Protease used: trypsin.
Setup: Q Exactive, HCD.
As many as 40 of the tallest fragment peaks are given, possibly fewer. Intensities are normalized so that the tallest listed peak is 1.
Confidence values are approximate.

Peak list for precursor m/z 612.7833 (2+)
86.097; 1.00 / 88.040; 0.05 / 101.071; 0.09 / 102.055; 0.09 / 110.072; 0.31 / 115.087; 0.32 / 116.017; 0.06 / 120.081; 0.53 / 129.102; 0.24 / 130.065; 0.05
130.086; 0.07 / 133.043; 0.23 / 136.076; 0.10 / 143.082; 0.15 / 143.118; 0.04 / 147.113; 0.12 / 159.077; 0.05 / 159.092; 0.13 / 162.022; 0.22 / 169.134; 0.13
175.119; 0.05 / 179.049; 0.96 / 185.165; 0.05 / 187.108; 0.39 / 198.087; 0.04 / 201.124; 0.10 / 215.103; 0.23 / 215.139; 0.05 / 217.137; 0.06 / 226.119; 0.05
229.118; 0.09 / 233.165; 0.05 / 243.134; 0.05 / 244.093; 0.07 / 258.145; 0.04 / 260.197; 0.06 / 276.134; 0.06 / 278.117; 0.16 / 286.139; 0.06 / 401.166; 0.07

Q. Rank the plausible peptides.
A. DVADLFQSAVC[Carbamidomethyl]
Confidence in the match: 99%

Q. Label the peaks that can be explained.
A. {"L/I immonium": 86.097, "y1": 179.049, "F immonium": 120.081, "a2": 187.108, "b2": 215.103, "C(cam) immonium": 133.043, "y2": 278.117, "int(DL-CO)": 201.124, "Q immonium": 101.071, "int(DL)": 229.118, "b4": 401.166, "int(FQ)": 276.134, "b3": 286.139, "int(SA)": 159.077, "a1": 88.040, "a3": 258.145}